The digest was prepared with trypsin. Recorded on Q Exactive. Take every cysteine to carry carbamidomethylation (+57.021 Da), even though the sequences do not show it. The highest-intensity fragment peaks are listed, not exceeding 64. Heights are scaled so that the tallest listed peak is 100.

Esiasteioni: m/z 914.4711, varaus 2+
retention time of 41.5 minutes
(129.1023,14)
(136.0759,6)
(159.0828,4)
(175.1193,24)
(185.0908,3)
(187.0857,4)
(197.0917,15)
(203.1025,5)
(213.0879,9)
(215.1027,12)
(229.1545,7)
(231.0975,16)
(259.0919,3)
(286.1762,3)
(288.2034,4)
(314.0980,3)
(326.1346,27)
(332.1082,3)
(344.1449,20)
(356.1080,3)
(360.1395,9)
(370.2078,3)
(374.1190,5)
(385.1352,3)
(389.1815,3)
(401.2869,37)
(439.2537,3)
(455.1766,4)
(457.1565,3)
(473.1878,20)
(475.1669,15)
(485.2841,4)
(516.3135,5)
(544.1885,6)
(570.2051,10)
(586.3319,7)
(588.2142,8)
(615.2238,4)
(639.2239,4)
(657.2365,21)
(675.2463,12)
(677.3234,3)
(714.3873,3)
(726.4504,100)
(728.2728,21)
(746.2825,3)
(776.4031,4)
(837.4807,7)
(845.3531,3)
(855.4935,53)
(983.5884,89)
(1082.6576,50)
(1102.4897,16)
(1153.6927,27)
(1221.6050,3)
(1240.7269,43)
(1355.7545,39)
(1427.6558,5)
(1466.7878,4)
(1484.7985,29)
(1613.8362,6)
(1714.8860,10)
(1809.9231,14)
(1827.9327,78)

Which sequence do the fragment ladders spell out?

Precursor neutral mass is 1826.928 Da (m/z 914.4711, charge state 2+).

Take water plus a proton (19.018) as the start and read the y series from the C-terminus:
y1 175.1193: +156.1015 = R
y2 288.2034: +113.0841 = L/I
y3 401.2869: +113.0835 = L/I
y4 516.3135: +115.0266 = D
y6 726.4504: +210.1369 = possibly L/I + P
y7 855.4935: +129.0431 = E
y8 983.5884: +128.0949 = K
y9 1082.6576: +99.0692 = V
y10 1153.6927: +71.0351 = A
y11 1240.7269: +87.0342 = S
y12 1355.7545: +115.0276 = D
y13 1484.7985: +129.0440 = E
y14 1613.8362: +129.0377 = E
y15 1714.8860: +101.0498 = T
From the final y ion to the full peptide (MH+): 113.05 = A with the terminal +42.01

The b-ion series, read from the N-terminus, with a start of 1.007 (one proton):
b2 215.1027: +214.0954 = possibly D + V
b3 344.1449: +129.0422 = E
b4 473.1878: +129.0429 = E
b5 588.2142: +115.0264 = D
b6 675.2463: +87.0321 = S
b7 746.2825: +71.0362 = A
b8 845.3531: +99.0706 = V
b10 1102.4897: +257.1366 = possibly E + K, or R + T
b? 1427.6558: +325.1661 = a gap, not read here
(MH+ - H2O) less the final b ion: 382.27 = a gap, not read here

That gives (+42.01)-ATEEDSAVKE<210.1369>DLLR; these steps do not settle the rest. I and L are not distinguished.

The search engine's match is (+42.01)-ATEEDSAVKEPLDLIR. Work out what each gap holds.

The gap of 210.1369 is PL, calculated 210.137.
The peptide's calculated mass is 1826.926 Da.

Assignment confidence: 0.99
Annotated peaks: 175.12 y1; 288.20 y2; 401.29 y3; 516.31 y4; 726.45 y6; 855.49 y7; 983.59 y8; 1082.66 y9; 1153.69 y10; 1240.73 y11; 1355.75 y12; 1484.80 y13; 1613.84 y14; 1714.89 y15; 215.10 b2; 344.14 b3; 473.19 b4; 588.21 b5; 675.25 b6; 746.28 b7; 845.35 b8; 1102.49 b10; 1427.66 b13; 837.48 y7-H2O; 1466.79 y13-H2O; 197.09 b2-H2O; 326.13 b3-H2O; 455.18 b4-H2O; 570.21 b5-H2O; 657.24 b6-H2O; 728.27 b7-H2O; 1827.93 precursor; 203.10 int. TE-CO; 213.09 int. TE-H2O; 231.10 int. TE; 259.09 int. EE; 314.10 int. EDS-H2O; 332.11 int. EDS; 356.11 int. EED-H2O; 360.14 int. TEE; 374.12 int. EED; 439.25 int. PLDL; 475.17 int. TEED